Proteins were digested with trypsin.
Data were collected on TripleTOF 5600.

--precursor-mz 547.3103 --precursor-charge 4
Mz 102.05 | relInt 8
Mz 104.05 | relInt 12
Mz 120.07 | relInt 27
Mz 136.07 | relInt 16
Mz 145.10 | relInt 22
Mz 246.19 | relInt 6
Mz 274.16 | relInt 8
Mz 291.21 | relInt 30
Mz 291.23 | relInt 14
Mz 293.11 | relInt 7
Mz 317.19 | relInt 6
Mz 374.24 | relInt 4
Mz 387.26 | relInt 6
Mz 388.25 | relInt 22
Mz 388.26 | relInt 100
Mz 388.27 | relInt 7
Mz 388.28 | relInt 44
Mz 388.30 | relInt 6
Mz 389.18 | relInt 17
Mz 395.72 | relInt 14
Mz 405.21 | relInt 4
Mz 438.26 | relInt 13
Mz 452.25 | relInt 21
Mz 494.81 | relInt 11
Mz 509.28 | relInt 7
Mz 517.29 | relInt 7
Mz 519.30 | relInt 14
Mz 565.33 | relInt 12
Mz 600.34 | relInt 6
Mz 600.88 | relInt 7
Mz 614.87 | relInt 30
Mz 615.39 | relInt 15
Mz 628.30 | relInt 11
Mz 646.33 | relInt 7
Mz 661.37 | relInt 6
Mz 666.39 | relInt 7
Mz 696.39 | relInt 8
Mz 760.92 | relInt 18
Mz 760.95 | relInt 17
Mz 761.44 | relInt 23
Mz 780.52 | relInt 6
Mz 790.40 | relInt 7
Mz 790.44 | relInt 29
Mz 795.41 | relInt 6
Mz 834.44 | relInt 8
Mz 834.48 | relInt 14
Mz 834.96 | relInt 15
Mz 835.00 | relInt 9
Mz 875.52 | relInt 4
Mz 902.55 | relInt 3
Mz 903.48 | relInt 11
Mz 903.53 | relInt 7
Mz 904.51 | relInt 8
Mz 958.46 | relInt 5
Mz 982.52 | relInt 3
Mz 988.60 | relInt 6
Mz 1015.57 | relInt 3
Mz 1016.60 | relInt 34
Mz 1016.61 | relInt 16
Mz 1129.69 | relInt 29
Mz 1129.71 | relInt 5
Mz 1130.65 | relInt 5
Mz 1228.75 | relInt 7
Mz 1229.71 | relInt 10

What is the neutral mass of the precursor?
2185.212 Da; that is (m/z − 1.00728) times 4.

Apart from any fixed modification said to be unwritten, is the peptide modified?
The answer is yes: an iTRAQ 4-plex tag on the N-terminus, an iTRAQ 4-plex tag on K3 and an iTRAQ 4-plex tag on K14.

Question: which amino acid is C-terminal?
K, lysine.

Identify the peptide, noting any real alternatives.
[iTRAQ4plex]-EDK[iTRAQ4plex]ELLLVYEFMPK[iTRAQ4plex]
Est. probability: 99%

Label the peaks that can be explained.
291.21 -> y1, 388.27 -> y2, 389.18 -> b2, 395.72 -> b4²⁺, 452.25 -> b5²⁺, 519.30 -> y3, 565.33 -> b7²⁺, 614.87 -> b8²⁺, 661.37 -> b3, 666.39 -> y4, 696.39 -> b9²⁺, 760.92 -> b10²⁺, 795.41 -> y5, 834.44 -> b11²⁺, 903.48 -> b5, 958.46 -> y6, 1016.60 -> b6, 1228.75 -> b8

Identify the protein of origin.
Probable serine/threonine-protein kinase CST (CST, P27450), residues 161 to 174.

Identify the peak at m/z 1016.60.
The peak at m/z 1016.60 is b6: the first 6 residues (EDKELL), charge 1+.